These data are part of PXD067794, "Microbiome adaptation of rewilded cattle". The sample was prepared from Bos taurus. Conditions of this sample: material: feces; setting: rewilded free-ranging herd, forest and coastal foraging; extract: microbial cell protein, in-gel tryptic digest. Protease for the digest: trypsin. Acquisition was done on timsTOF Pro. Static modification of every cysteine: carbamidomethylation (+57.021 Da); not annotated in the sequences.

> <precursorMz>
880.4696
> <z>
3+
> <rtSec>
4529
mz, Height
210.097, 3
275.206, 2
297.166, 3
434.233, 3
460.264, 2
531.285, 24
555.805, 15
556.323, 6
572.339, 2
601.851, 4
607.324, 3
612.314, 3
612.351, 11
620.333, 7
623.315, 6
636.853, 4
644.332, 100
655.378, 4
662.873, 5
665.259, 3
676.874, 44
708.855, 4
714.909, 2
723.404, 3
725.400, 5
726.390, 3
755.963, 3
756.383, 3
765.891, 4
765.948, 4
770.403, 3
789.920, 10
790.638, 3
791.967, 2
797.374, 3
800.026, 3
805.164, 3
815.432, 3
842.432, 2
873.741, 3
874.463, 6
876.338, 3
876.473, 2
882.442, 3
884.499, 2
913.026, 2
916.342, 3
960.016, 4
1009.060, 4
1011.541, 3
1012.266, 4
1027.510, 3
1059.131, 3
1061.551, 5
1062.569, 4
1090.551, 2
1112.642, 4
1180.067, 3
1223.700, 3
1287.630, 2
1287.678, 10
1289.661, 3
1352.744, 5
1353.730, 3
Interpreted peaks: y5 = 623.315, y9 = 1061.551, y9^2+ = 531.285, y11^2+ = 644.332, y12^2+ = 708.855, b6 = 655.378, b7 = 770.403, b9 = 1011.541, b10^2+ = 555.805, b11 = 1223.700, b11^2+ = 612.351, b12 = 1352.744, b12^2+ = 676.874, b13^2+ = 725.400, b14^2+ = 789.920, y13-18^2+ = 756.383, p-18^3+ = 874.463
Putative IDs:
- ADKINIDLQVLEPEPELVYGDLR	0.90
Molecular formula: C118H191N29O39
Error: +0.6 ppm
Explained intensity: 62%
Organism: Bos taurus
Neutral mass: 2638.387 Da
Stretches of unproven order: A1-I6, L8-Q9, P15-V18, Y19-R23